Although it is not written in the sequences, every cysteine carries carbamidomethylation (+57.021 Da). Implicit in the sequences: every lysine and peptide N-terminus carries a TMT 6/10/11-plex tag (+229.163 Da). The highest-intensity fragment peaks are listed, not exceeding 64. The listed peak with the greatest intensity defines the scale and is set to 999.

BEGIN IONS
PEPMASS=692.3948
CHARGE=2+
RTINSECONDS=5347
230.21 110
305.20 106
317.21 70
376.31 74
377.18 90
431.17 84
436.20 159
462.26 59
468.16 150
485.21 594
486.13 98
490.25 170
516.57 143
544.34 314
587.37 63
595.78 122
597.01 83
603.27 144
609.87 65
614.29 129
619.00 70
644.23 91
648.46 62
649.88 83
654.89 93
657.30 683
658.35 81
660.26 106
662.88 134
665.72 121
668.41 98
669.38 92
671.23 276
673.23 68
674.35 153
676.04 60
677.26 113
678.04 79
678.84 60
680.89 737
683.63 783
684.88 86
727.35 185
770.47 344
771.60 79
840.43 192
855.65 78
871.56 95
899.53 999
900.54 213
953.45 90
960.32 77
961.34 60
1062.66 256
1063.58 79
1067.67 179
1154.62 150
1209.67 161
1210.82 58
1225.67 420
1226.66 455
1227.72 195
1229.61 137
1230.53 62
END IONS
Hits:
1) SNLLIEYFR (high)
PTMs: only the fixed ones; Chemical formula: C62[13C]4H103N14[15N]O17; Calculated monoisotopic mass: 1382.7761 Da; Error: -0.8 ppm; Bonds covered: 8 of 8; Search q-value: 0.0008; Specificity: one end was not made by the enzyme; Residues whose order the peaks leave open: none
Annotation: b6+ 899.53 | precursor-H2O++ 683.63 | b4+ 657.30 | y3+ 485.21 | b5+ 770.47 | b3+ 544.34 | b7+ 1062.66 | b6+ isotope 900.54 | y6+ 840.43 | y5+ 727.35 | y8+ 1067.67 | b8+ 1209.67 | y3-NH3+ or y7-H2O++ 468.16 | y4+ 614.29 | y2-NH3+ 305.20 | y3+ isotope 486.13 | a6+ 871.56 | y7+ 953.45 | b2+ 431.17 | b4+ isotope 658.35 | b7+ isotope 1063.58 | b5+ isotope 771.60 | b1+ 317.21 | b8+ isotope 1210.82

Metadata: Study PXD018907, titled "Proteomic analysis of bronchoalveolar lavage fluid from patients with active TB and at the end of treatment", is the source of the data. Biological source: Homo sapiens. Experimental condition: material: bronchoalveolar lavage fluid supernatant; mixed groups: active TB pretreatment and end of treatment in one TMT set; extract: albumin and IgG depleted, C18 StageTip fractionated peptides; fraction: fraction 7. Peptides were produced with trypsin as the protease. The instrument in this experiment was Orbitrap Fusion Lumos; ions were fragmented by CID. Expect fragment mass errors of up to 0.5 m/z.